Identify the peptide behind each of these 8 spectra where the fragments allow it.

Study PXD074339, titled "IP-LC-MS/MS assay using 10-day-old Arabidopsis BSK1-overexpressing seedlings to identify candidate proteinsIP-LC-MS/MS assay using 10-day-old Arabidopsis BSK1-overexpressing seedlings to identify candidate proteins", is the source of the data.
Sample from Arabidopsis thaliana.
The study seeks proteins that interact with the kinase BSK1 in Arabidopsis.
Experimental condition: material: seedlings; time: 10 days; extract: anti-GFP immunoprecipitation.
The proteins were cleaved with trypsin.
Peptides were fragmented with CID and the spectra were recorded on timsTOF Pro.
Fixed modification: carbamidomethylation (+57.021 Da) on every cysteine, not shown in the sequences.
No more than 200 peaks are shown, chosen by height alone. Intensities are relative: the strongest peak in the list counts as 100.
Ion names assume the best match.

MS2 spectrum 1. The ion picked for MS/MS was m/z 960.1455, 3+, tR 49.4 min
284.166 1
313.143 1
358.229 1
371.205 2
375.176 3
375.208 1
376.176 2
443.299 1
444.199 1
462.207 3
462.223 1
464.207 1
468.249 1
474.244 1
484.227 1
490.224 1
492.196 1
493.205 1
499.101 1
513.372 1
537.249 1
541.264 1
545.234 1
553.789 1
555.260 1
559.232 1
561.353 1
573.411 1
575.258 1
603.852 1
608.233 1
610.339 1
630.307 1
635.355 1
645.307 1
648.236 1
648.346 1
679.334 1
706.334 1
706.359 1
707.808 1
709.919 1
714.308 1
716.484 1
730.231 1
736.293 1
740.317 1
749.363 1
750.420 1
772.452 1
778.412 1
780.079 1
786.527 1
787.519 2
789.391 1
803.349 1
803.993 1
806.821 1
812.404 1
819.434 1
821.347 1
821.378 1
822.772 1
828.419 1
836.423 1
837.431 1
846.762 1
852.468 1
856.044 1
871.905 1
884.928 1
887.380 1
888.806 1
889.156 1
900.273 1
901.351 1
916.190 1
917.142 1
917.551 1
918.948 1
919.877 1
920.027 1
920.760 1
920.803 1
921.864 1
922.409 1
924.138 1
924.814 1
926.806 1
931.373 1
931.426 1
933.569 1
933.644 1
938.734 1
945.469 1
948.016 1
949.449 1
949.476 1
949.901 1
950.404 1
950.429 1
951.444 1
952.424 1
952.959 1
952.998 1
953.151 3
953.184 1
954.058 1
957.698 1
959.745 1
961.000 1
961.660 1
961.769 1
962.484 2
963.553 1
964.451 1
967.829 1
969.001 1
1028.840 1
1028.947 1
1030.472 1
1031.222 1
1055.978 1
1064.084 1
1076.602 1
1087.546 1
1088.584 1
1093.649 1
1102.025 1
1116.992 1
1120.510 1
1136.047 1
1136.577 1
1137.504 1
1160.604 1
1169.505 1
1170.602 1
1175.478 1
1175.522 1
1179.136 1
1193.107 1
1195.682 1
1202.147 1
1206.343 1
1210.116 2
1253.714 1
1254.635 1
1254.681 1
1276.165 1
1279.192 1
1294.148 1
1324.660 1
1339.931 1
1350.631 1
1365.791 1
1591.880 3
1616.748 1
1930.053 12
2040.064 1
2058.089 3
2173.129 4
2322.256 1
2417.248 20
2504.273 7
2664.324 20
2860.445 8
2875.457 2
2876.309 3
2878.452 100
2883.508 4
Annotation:
| m/z | ion |
|---|---|
| 2878.452 | precursor |
| 2417.248 | y22 |
| 2664.324 | y24 |
| 1930.053 | y18 |
| 2504.273 | y23 |
| 2173.129 | y20 |
| 2058.089 | y19 |
| 375.176 | b3 |
| 462.207 | b4 |
| 2040.064 | y19-H2O |
| 443.299 | y4 |
| 933.569 | y9 |
| 444.199 | b4-H2O |
| 468.249 | internal QPEL |
| 1175.522 | b10 |
| 603.852 | y11++ |
| 358.229 | y7++ |
| 706.334 | b6 |
| 852.468 | y16++ |
| 803.349 | b7-H2O |
| 1160.604 | y21++ |
| 821.347 | b7 |
| 492.196 | internal CSPF |
| 931.426 | b8-H2O |
Rank 1: TLCSPFDQPELPEGTLCFASGKPAKK - low, 60%

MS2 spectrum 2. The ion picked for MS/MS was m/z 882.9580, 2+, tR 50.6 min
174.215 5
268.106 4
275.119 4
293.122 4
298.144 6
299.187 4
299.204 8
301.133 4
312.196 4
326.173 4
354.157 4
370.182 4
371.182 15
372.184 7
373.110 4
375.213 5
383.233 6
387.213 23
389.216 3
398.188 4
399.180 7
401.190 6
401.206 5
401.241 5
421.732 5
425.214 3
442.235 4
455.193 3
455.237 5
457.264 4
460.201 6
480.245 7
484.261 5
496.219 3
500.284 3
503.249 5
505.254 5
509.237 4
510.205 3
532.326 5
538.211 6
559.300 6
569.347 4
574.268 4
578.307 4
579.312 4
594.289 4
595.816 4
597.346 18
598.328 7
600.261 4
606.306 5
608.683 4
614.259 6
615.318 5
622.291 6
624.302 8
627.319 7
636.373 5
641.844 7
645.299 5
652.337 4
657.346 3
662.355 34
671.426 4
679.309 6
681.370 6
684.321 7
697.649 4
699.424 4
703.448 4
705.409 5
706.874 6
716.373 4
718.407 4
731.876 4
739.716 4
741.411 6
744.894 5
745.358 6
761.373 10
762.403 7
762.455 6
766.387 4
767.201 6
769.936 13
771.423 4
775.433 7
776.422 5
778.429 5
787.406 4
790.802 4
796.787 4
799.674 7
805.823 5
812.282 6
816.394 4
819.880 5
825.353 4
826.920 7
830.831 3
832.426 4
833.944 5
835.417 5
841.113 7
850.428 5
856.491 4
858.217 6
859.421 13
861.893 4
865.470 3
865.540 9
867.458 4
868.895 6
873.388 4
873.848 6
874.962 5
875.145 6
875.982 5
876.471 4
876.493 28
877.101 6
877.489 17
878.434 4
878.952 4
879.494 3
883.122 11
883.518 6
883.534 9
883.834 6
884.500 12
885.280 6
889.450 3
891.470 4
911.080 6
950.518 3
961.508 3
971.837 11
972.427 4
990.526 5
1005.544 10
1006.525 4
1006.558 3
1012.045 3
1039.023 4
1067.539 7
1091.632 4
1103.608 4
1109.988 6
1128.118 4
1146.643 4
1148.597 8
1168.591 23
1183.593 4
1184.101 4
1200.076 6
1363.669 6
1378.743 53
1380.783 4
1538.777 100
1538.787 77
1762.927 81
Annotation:
| m/z | ion |
|---|---|
| 1538.777 | y13 |
| 1378.743 | y12 |
| 662.355 | y6 |
| 387.213 | b3 |
| 1168.591 | y10 |
| 597.346 | b5 |
| 1005.544 | y9 |
| 761.373 | y13-NH3++ |
| 775.433 | y7 |
| 401.206 | internal ISAE |
| 484.261 | b4 |
| 1103.608 | b9 |
| 569.347 | a5 |
| 876.471 | y8 |
| 889.450 | b7 |
Rank 1: IICPIYETISAETVR - very high, 99%
Modified residues: only the fixed ones; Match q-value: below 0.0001

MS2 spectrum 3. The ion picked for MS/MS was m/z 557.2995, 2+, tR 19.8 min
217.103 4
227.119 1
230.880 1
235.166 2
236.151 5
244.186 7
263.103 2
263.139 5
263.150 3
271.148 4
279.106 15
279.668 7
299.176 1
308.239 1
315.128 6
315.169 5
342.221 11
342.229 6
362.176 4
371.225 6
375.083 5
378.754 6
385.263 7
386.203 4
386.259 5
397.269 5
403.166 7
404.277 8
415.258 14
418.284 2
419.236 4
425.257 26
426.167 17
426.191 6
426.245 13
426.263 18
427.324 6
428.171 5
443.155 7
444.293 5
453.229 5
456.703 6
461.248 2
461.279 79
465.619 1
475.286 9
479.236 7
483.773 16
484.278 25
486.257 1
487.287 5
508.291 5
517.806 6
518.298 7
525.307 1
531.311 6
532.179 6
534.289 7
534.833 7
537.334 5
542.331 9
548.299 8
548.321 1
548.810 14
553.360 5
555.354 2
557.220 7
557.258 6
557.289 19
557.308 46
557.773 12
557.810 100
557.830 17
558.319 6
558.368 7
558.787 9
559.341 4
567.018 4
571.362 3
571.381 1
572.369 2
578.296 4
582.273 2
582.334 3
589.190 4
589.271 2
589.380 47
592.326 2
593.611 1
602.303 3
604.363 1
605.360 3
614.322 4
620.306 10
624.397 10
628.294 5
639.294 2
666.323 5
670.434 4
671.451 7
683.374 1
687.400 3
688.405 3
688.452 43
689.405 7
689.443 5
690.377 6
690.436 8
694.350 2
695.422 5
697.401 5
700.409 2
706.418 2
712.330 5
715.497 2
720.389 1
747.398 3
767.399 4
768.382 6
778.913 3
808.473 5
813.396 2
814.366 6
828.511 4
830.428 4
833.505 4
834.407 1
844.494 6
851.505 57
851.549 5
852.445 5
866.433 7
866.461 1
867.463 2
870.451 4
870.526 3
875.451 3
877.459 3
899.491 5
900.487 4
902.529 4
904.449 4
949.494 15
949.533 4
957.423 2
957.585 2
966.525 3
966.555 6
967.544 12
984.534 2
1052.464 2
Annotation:
| m/z | ion |
|---|---|
| 461.279 | y5 |
| 851.505 | y8 |
| 589.380 | y6 |
| 426.167 | b3 |
| 483.773 | y9++ |
| 949.494 | b9-H2O |
| 426.245 | y8++ |
| 548.299 | precursor-H2O++ |
| 866.433 | b8 |
| 315.169 | internal GGVT |
| 833.505 | y8-H2O |
| 670.434 | y7-H2O |
| 966.525 | y9 |
| 571.362 | y6-H2O |
| 263.103 | b2 |
Rank 1: FDYVKGGVTK - high, 95%
Modified residues: none; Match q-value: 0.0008

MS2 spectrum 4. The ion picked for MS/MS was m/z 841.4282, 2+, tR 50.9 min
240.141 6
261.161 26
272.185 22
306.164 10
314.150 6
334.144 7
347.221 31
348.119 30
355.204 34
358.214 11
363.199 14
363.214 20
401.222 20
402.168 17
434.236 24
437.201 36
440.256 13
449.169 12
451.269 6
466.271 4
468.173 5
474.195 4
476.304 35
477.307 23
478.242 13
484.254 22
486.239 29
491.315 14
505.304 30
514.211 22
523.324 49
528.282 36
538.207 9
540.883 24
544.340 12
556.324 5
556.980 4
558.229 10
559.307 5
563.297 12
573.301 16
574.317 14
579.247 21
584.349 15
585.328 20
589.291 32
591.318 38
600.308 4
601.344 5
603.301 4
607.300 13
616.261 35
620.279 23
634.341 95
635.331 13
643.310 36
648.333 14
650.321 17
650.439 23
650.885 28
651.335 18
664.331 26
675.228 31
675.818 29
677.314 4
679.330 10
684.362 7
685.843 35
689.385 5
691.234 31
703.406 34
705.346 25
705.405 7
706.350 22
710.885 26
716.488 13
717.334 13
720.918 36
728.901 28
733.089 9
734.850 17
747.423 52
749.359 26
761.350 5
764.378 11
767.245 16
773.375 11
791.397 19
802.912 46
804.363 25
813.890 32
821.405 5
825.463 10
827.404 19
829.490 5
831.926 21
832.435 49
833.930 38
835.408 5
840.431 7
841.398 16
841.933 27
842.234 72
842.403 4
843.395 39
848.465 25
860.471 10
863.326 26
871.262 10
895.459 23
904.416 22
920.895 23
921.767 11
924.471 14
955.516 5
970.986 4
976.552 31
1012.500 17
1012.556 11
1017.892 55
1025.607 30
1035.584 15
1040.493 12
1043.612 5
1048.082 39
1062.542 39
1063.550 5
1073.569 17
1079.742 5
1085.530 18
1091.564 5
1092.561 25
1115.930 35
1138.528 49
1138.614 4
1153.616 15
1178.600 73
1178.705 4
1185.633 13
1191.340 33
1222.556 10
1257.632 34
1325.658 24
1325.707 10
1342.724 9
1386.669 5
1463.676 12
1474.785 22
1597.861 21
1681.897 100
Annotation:
| m/z | ion |
|---|---|
| 634.341 | y5 |
| 1178.600 | y10 |
| 747.423 | y6 |
| 832.435 | precursor-H2O++ |
| 591.318 | b6 |
| 355.204 | y3-H2O |
| 710.885 | y12-H2O++ |
| 848.465 | y7 |
| 1325.658 | y11 |
| 573.301 | b6-H2O |
| 1091.564 | y9 |
Rank 1: SGVLFSDQTLFNTPR - high, 90%
Modified residues: none; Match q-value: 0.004

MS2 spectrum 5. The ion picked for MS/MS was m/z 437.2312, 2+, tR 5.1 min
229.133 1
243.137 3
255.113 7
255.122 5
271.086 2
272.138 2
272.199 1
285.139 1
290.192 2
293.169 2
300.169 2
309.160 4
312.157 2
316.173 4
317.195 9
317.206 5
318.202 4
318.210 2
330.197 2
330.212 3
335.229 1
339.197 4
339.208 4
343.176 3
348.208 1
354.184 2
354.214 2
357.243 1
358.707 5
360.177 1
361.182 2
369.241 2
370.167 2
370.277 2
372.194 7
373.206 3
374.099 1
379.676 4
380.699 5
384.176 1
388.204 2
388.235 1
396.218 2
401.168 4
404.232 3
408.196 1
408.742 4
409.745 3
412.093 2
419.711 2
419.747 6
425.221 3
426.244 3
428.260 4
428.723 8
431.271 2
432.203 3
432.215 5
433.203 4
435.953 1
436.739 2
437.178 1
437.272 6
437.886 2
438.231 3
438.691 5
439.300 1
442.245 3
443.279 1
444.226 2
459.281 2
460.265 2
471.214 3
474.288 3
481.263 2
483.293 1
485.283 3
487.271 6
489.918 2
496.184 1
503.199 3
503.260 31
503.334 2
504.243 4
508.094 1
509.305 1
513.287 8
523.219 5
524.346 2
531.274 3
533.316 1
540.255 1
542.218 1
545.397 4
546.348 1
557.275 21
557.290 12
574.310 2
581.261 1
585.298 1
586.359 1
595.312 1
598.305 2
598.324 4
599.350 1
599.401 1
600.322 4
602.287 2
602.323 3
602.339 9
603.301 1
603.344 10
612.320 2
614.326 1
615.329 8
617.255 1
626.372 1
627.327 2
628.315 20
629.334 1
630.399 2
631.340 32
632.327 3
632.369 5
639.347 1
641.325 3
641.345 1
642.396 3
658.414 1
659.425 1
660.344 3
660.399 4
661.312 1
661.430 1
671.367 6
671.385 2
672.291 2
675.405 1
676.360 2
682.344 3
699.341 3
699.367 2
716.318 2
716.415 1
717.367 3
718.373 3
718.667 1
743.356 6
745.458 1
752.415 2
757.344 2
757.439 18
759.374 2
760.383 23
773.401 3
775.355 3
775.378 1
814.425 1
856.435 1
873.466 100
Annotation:
| m/z | ion |
|---|---|
| 503.260 | y5 |
| 557.275 | b5 |
| 628.315 | b6 |
| 317.195 | y3 |
| 428.723 | precursor-NH3++ |
| 255.113 | b2-NH3 |
| 432.215 | y4 |
| 699.341 | b7 |
| 425.221 | b4-NH3 |
| 442.245 | b4 |
| 602.323 | y6 |
| 300.169 | y3-NH3 |
| 272.138 | b2 |
| 354.184 | b3-NH3 |
| 229.133 | y2-NH3 |
| 585.298 | y6-NH3 |
Rank 1: DRVADAAR - very high, 98%
Modified residues: none; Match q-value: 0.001

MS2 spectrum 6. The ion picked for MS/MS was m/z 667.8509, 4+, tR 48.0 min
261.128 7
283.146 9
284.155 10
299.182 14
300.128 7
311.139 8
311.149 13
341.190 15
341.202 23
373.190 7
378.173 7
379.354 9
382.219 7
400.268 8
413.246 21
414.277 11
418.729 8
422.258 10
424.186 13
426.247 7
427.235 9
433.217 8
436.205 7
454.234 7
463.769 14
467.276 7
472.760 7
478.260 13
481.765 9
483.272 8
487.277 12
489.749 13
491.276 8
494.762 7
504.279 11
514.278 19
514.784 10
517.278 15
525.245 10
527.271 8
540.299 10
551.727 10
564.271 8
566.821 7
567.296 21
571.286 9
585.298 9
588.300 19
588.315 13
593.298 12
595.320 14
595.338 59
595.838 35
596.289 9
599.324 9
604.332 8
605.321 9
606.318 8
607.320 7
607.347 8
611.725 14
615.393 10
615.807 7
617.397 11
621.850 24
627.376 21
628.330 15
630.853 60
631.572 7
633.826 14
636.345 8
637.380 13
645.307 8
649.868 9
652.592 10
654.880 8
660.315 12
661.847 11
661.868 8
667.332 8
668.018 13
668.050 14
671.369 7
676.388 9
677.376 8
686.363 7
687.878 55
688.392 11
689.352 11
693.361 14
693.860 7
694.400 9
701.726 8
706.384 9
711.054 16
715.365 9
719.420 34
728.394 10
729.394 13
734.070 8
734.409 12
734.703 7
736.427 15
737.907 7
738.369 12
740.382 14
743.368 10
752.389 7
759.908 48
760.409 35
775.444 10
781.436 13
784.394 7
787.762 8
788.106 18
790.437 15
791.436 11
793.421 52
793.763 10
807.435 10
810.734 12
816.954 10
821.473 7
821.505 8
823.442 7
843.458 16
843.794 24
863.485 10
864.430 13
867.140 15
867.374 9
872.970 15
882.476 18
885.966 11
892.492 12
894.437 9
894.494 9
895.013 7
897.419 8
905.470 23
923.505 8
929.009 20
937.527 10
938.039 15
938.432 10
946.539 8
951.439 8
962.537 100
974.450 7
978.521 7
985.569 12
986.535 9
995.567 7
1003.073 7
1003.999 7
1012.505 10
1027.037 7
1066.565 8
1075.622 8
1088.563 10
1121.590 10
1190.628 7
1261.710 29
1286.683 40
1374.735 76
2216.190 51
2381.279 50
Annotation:
| m/z | ion |
|---|---|
| 962.537 | y9 |
| 1374.735 | y14 |
| 630.853 | y13++ |
| 687.878 | y14++ |
| 793.421 | y16-NH3++ |
| 2216.190 | y22 |
| 621.850 | y13-H2O++ |
| 413.246 | internal LAEV |
| 929.009 | y19-NH3++ |
| 790.437 | y7 |
| 341.190 | y3 |
| 740.382 | b14++ |
| 595.320 | y12++ |
| 489.749 | b9-NH3++ |
| 478.260 | y4 |
| 864.430 | b8-H2O |
| 791.436 | y7 isotope |
| 728.394 | y15-H2O++ |
| 481.765 | y9++ |
| 706.384 | y21+++ |
| 1075.622 | y10 |
| 433.217 | b8-NH3++ |
| 1066.565 | b10 |
| 566.821 | y11++ |
| 472.760 | y9-H2O++ |
Rank 1: AAFYVDKSLAEVNAGGIATAIQHHGK - high, 90%
Modified residues: none; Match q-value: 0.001

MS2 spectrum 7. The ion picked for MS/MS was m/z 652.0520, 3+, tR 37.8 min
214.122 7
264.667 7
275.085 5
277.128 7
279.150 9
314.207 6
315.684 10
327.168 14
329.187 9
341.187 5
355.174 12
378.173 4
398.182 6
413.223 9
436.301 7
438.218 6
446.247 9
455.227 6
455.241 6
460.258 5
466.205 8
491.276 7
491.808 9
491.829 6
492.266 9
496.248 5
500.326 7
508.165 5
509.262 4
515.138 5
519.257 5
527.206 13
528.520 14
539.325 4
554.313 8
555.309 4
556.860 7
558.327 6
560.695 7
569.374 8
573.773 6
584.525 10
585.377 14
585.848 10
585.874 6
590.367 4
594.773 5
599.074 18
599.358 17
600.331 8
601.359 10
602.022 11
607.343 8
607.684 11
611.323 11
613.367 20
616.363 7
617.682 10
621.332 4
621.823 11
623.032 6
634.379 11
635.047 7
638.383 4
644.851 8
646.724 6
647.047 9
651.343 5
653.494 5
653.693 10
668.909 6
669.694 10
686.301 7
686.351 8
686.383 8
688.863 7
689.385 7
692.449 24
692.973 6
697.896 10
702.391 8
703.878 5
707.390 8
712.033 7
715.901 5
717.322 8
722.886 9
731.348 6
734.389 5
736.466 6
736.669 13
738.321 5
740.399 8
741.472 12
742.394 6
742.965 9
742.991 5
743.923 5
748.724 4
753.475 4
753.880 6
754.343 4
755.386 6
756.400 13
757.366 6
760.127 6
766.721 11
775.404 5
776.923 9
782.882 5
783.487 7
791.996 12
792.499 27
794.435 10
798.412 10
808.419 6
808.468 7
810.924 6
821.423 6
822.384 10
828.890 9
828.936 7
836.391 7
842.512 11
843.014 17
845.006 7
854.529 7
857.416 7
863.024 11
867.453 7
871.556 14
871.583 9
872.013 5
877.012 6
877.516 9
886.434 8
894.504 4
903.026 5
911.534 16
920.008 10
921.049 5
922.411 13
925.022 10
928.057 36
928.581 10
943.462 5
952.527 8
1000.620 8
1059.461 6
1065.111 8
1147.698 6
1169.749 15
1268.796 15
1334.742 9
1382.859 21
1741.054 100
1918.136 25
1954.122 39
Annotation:
| m/z | ion |
|---|---|
| 1741.054 | y17 |
| 928.057 | y18++ |
| 1382.859 | y13 |
| 843.014 | y16++ isotope |
| 1169.749 | y11 |
| 1268.796 | y12 |
| 585.377 | y11++ |
| 871.556 | y8 |
| 791.996 | y15++ |
| 741.472 | y14++ |
| 842.512 | y16++ |
| 491.808 | y9-NH3++ |
| 686.351 | b7 |
| 845.006 | b17-H2O++ |
| 500.326 | y9++ |
| 556.860 | y10++ |
| 689.385 | b14-H2O++ |
| 783.487 | y15-NH3++ |
| 854.529 | y8-NH3 |
| 214.122 | b2 |
| 585.874 | y11++ isotope |
| 455.227 | b5-H2O |
Rank 1: VNGTTVNVGIQPSKVVITK - high, 90%
Modified residues: none; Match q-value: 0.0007

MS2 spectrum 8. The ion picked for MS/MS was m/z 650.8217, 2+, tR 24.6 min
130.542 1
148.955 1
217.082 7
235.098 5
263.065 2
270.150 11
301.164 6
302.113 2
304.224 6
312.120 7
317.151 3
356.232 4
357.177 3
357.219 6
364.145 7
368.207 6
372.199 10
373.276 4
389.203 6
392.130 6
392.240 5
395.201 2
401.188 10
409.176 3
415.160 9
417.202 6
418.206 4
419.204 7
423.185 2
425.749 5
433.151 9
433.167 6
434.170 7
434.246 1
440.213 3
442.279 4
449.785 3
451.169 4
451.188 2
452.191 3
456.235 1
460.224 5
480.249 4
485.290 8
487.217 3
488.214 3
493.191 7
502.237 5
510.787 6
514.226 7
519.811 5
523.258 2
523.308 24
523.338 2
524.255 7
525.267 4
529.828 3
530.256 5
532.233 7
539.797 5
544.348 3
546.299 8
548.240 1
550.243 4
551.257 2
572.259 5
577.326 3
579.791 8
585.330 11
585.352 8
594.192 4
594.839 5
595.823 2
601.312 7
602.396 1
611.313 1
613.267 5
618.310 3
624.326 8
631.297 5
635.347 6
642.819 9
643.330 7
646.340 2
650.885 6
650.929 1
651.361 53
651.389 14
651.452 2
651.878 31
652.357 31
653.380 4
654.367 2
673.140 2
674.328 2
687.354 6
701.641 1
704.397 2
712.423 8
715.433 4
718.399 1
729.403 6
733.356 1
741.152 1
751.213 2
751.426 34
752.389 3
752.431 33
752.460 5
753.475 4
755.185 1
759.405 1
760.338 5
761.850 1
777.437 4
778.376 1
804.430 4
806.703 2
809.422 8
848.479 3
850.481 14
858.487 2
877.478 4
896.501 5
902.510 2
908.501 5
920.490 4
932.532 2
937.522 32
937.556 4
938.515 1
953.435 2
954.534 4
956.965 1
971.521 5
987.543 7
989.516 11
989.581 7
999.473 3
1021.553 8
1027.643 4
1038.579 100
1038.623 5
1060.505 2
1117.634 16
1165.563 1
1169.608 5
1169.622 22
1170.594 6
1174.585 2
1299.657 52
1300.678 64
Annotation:
| m/z | ion |
|---|---|
| 1038.579 | y9 |
| 751.426 | y6 |
| 752.431 | y6 isotope |
| 937.522 | y8 |
| 523.308 | y4 |
| 850.481 | y7 |
| 433.151 | b4-H2O |
| 1021.553 | y9-NH3 |
| 364.145 | b3 |
| 532.233 | b5-H2O |
| 510.787 | y9-H2O++ |
| 631.297 | b6-H2O |
| 235.098 | a2 |
| 425.749 | y7++ |
| 760.338 | b7-H2O |
| 1169.608 | y10 |
| 550.243 | b5 |
| 451.169 | b4 |
| 920.490 | y8-NH3 |
Rank 1: MMTSVVEGYRK - high, 90%
Modified residues: none; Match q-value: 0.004